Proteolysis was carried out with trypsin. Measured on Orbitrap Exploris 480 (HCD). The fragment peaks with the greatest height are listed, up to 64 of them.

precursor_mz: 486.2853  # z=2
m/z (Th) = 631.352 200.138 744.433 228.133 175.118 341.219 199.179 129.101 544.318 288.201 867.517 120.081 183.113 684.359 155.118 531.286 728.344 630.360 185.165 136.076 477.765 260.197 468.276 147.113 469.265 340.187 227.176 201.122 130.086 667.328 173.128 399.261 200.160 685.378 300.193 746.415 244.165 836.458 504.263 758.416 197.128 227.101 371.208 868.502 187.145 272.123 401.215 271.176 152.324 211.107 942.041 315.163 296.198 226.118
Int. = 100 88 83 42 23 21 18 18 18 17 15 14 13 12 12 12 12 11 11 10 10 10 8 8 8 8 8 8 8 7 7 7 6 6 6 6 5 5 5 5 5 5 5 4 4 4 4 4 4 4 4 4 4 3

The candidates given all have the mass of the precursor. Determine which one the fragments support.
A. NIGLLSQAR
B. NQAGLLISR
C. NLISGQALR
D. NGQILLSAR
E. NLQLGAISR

The answer is C, NLISGQALR. For the b and y ions, the match counts are 3 for A, 1 for B, 8 for C, 1 for D and 3 for E.

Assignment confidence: almost certain
Annotation: internal-IS-28 at 173.128, y1 at 175.118, internal-IS-18 at 183.113, internal-LI-28 at 199.179, a2 at 200.138, internal-IS at 201.122, b2-17 at 211.107, internal-LI at 227.176, b2 at 228.133, y2-17 at 271.176, y2 at 288.201, b3 at 341.219, prec-17^2 at 477.765, y5 at 544.318, y6 at 631.352, b7 at 684.359, y7 at 744.433